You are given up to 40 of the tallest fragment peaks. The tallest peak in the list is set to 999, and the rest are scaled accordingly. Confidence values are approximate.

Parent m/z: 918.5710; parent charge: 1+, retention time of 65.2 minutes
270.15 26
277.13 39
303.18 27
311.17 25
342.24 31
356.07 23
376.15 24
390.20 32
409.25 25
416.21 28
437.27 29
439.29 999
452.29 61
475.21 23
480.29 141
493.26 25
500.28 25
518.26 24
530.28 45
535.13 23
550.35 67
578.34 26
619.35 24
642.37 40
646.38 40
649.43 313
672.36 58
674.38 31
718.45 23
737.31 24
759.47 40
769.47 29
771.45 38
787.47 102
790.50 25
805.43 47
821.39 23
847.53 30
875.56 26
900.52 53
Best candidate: APTPLPPLL
Estimated confidence: near certain, 98%
Theoretical neutral mass: 917.5586 Da; Error: +5.6 ppm; Intensity explained: 67%; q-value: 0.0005; Source protein: Histone-lysine N-methyltransferase SETD1B (SETD1B, Q9UPS6); Protein positions: 1496-1504; Taxon: Homo sapiens; Stretches of unproven order: P2-T3, P4-L5
Assigned peaks:
* 439.29 = y(4)+
* 649.43 = y(6)+
* 480.29 = b(5)+
* 787.47 = b(8)+
* 452.29 = a(5)+
* 759.47 = a(8)+
* 674.38 = b(7)+
* 342.24 = y(3)+
* 847.53 = y(8)+
* 769.47 = b(8)-H2O+
* 270.15 = b(3)+
* 409.25 = int PTPL

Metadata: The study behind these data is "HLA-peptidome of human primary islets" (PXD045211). The material is from Homo sapiens. The sample: material: pancreatic islets; clinical group: non-diabetic donor; treatment: none (untreated); extract: HLA class I-bound peptides (W6/32 immunoprecipitation). No protease digestion was performed before the peptides were measured. Run on timsTOF SCP.